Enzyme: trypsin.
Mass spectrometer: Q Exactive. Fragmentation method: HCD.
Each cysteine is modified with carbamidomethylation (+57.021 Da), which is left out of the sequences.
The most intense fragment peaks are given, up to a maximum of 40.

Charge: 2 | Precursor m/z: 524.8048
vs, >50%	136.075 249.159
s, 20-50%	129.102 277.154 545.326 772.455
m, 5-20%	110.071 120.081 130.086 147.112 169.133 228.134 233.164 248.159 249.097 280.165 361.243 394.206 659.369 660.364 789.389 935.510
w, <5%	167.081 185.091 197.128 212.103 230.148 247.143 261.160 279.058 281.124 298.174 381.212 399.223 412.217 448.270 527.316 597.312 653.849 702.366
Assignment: LYLNPSLTK
Posterior probability: 99%
Lower-ranked matches: none
Formula: C49H81N11O14; Calculated mass: 1047.5964 Da; Error: -1.3 ppm; Matched intensity: 80%; Bonds covered: 8 of 8; From protein: Type 1 protein phosphatase-activating protein (DASC09_042630, A0AAV5QQ71); Location: 366-374; Stretches of unproven order: none
Fragment annotation:
y1-H2O	129.10
y1-NH3	130.09
imm. Y	136.08
y1	147.11
int(PS-H2O)	167.08
int(PS)	185.09
int(NP)	212.10
int(LN)	228.13
y2-H2O	230.15
y2	248.16
a2	249.16
b2	277.15
int(PSL-H2O)	280.17
int(PSL)	298.17
y3	361.24
int(PSLT)	399.22
int(LNPS)	412.22
y4	448.27
y5-H2O	527.32
y5	545.33
y6	659.37
y7	772.46
y8	935.51